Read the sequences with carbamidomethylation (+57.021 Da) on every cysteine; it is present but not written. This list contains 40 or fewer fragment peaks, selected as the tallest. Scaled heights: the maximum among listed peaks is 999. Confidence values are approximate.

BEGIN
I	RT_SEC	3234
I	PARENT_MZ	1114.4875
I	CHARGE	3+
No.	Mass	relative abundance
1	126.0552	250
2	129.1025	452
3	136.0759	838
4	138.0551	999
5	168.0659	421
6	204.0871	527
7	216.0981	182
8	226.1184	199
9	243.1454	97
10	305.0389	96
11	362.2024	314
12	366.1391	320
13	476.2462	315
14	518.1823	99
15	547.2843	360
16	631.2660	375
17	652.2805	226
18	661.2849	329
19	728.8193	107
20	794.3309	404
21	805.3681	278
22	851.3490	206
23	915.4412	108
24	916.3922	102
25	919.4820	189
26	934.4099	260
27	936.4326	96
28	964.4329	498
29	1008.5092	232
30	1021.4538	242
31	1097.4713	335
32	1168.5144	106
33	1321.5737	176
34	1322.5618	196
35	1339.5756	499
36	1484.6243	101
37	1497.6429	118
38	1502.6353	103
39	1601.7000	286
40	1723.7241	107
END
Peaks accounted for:
ion	m/z
y3 +KQS	362.2024
y4 +N	476.2462
y5 +A	547.2843
y7 +EE	805.3681
y8 +E	934.4099
y9 +Y	1097.4713
y10 +A	1168.5144
y14	1497.6429
b4	518.1823
b5 +L	631.2660
b6 +Y	794.3309
b7 +G	851.3490
b8 +L	964.4329
b9 +G	1021.4538
b13	1339.5756
b14 +Y	1502.6353
b15 +V	1601.7000
y2-H2O	216.0981
y8-H2O	916.3922
y12-NH3	1322.5618
b13-H2O	1321.5737
b13-H2O^2+	661.2849
b14-H2O	1484.6243
a8	936.4326
int. NK	243.1454
imm Y	136.0759
Shortlist:
  YCGHLYGLGSGSSYVQNGTGNAYEEEANKQS selected as M+1	90%
Modified residues: only the fixed ones | Intensity explained: 62% | Protein: CCR4-NOT transcription complex subunit 7 (CNOT7, Q9UIV1) | Residues: 255-285 | Organism: Homo sapiens | Measured neutral mass: 3340.441 Da (M+1 peak)

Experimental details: The analysed material came from Homo sapiens. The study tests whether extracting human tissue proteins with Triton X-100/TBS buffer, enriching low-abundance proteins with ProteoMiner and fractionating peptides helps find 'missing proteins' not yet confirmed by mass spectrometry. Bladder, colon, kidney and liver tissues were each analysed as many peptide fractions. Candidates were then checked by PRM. Experimental condition: material: kidney tissue; method: LC-MS/MS, Q Exactive HF. Fragmentation was done with HCD.